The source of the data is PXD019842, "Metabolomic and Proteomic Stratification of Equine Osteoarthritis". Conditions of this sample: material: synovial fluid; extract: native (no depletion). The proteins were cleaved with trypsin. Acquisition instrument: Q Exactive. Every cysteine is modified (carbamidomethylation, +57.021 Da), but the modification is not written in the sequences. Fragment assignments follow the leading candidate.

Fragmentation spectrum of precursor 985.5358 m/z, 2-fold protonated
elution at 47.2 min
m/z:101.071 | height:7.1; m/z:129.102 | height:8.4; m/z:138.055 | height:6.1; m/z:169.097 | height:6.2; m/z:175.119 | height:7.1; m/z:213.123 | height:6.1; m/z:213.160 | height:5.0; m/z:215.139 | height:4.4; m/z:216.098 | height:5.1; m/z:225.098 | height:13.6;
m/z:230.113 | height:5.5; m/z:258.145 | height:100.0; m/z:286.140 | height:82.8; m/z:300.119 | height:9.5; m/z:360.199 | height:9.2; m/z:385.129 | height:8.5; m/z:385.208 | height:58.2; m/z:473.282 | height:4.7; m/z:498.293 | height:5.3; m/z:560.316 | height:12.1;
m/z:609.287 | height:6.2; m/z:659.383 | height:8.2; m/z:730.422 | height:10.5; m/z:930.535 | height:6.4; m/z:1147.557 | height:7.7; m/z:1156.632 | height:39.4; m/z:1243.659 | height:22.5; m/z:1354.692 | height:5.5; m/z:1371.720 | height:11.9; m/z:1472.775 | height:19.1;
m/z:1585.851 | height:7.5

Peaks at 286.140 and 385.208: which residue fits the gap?
The spacing of 99.068 matches valine (V), whose residue mass is 99.068.

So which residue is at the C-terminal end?
Arginine, symbol R.

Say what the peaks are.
{"y1": 175.12, "y3": 360.20, "y4": 473.28, "y5": 560.32, "y6": 659.38, "y7": 730.42, "y9": 930.54, "y11": 1156.63, "y12": 1243.66, "y13": 1371.72, "y14": 1472.78, "y15": 1585.85, "b3": 286.14, "b4": 385.21, "b5": 498.29, "y13-NH3": 1354.69, "a3": 258.15, "int IV": 213.16, "int LT": 215.14, "int QS": 216.10, "int TQ": 230.11, "imm(Q)": 101.07}

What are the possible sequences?
GDIVLTQSPESLAVSLGQR
Assignment confidence: 99%

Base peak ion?
The peak at m/z 258.145 belongs to a3, i.e. the first 3 residues (GDI), charge 1+, minus CO.